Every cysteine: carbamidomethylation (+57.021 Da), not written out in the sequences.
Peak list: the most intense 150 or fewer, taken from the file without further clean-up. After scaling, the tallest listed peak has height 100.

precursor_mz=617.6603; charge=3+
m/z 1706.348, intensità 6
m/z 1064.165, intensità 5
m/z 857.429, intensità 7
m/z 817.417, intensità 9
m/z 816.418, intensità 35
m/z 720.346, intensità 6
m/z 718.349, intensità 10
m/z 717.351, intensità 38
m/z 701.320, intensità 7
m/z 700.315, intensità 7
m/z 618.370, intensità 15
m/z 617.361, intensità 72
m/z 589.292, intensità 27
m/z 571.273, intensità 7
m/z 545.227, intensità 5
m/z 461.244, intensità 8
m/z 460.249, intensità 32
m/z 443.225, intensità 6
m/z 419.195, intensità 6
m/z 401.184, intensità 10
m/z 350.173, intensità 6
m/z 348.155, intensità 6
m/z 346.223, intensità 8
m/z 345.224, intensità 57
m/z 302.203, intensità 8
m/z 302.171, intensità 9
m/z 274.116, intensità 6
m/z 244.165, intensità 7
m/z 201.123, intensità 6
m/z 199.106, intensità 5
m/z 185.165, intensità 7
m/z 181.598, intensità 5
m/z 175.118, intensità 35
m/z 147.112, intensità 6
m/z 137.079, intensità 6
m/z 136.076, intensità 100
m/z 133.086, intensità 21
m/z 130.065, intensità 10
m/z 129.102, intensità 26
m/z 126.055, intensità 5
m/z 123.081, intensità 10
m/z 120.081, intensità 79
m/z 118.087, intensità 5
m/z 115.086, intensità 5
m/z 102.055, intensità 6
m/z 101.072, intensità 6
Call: ISM[Oxidation]LAVAGYLVQEN[Deamidated]GIR - near certain, 99%
Elemental formula: C81H135N21O26S
Precursor mass error: -0.9 ppm
Intensity explained: 51%
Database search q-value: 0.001
Precursor neutral mass: 1849.959 Da
Assigned peaks:
| m/z | ion |
|---|---|
| 136.076 | immonium Y |
| 345.224 | y3 |
| 717.351 | y6 |
| 816.418 | y7 |
| 175.118 | y1 |
| 460.249 | y4 |
| 589.292 | y5 |
| 718.349 | y6+i |
| 817.417 | y7+i |
| 461.244 | b4 |
| 101.072 | immonium Q |
| 348.155 | b3 |
| 137.079 | immonium Y+i |
| 419.195 | internal SM[Oxidation]LA |
| 201.123 | b2 |
| 350.173 | y6-18^2 |
| 102.055 | immonium E |

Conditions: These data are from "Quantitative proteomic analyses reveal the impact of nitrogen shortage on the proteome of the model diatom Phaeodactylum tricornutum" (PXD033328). Species sampled: Phaeodactylum tricornutum. The sample: strain: Pt1 CCMP2561; material: cells; time: 7 days. Digestion of the proteins employed trypsin. Run on Q Exactive HF, fragmented with HCD.